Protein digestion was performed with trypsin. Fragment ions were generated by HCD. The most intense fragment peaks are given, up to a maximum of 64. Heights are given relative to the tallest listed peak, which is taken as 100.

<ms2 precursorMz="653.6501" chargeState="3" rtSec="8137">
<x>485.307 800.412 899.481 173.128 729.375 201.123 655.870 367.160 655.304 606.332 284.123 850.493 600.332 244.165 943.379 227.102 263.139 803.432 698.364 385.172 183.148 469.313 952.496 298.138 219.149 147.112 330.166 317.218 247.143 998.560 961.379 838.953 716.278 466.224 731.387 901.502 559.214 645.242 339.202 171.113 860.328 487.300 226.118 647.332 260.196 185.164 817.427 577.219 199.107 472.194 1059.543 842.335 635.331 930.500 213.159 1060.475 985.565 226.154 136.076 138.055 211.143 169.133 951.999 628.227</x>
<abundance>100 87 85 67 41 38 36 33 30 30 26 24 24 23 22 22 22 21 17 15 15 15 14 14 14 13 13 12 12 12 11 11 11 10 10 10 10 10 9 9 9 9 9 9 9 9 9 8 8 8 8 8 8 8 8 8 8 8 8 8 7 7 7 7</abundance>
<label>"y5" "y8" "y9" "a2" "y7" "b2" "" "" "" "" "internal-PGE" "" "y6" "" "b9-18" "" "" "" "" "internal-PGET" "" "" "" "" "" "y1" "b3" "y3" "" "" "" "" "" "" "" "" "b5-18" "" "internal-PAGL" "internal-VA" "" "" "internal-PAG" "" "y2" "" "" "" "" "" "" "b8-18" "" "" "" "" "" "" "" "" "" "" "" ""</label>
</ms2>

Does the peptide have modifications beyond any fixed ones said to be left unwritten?
Yes, namely carbamidomethylation on C5.

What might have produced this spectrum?
1) SLESC(cam)PGETVVAEDPAGLK (0.99)

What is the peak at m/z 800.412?
Ion y8 is the peak at m/z 800.412: the last 8 residues (AEDPAGLK), charge 1+.

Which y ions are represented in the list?
y1, y2, y3, y5, y6, y7, y8 and y9.

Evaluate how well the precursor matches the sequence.
Referenced to the computed m/z of 653.6507, the error is -0.9 ppm.

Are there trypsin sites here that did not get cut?
No, none.